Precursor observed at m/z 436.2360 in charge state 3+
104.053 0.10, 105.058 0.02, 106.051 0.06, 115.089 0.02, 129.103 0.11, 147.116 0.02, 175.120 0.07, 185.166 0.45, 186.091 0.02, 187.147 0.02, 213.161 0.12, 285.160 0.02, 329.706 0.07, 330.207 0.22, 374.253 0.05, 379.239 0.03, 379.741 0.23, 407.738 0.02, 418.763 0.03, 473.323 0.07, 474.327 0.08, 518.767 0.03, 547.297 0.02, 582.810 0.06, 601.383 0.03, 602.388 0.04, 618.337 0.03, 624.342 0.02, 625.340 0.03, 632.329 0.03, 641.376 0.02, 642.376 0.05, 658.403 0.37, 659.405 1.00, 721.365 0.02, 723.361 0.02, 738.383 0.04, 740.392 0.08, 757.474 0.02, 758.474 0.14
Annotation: 129.10 y1-H2O+ | 582.81 y9++ | 618.34 y10++ | 147.12 y1+ | 115.09 a2+ | 547.30 y8++
Call: AAAIYREDRNK 0.90
PTMs: none
Chemical formula: C55H91N19O18
Calculated monoisotopic mass: 1305.6789 Da
Error: +5.5 ppm
Share of listed intensity explained: 7%
Backbone bonds with an ion: 4 of 10
Source protein: Ferredoxin hydrogenase (DEACI_0388, A0A8S0VY21)
Position in protein: 529-539
Precursor neutral mass: 1305.686 Da
Stretches of unproven order: I4-N10

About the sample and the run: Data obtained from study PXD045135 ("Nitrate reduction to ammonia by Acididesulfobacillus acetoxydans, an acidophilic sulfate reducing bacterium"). The sample comes from Acididesulfobacillus acetoxydans. Sample conditions: strain: DSM 29876; material: cells; medium: anoxic basal medium with glycerol and yeast extract; time: mid-exponential phase; treatment: sulfate as electron acceptor (20 mM sulfate). The proteins underwent trypsin digestion. Precursors were fragmented using HCD; instrument: Orbitrap Exploris 480.